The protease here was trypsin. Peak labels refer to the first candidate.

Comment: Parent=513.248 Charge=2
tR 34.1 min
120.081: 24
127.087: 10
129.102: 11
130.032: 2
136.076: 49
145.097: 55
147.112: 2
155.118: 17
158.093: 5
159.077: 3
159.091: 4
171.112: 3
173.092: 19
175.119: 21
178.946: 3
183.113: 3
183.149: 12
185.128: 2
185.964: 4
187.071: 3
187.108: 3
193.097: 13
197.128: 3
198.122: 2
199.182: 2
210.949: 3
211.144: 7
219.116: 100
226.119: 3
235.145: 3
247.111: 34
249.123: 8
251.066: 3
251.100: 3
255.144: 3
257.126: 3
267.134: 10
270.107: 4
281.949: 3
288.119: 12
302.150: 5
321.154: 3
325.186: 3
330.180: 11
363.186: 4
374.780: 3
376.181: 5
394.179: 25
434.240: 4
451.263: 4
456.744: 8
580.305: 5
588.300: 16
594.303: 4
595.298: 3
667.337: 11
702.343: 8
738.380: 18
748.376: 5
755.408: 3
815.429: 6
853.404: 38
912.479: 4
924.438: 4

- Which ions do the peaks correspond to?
  y1+ (175.119); y3+ (451.263); y4+ (580.305); y5+ (667.337); y6+ (738.380); y7+ (853.404); y8+ (924.438); b2+ (173.092); b3+ (288.119); y1-NH3+ (158.093); y2-NH3+ (321.154); y3-NH3+ (434.240); b3-H2O+ (270.107); a2+ (145.097); immonium Y (136.076)

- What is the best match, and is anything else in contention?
  TADASELYR
How sure: confident, 99%

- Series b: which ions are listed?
  b2 and b3.

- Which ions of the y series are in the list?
  y1, y3, y4, y5, y6, y7 and y8.

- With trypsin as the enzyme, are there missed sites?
  Zero.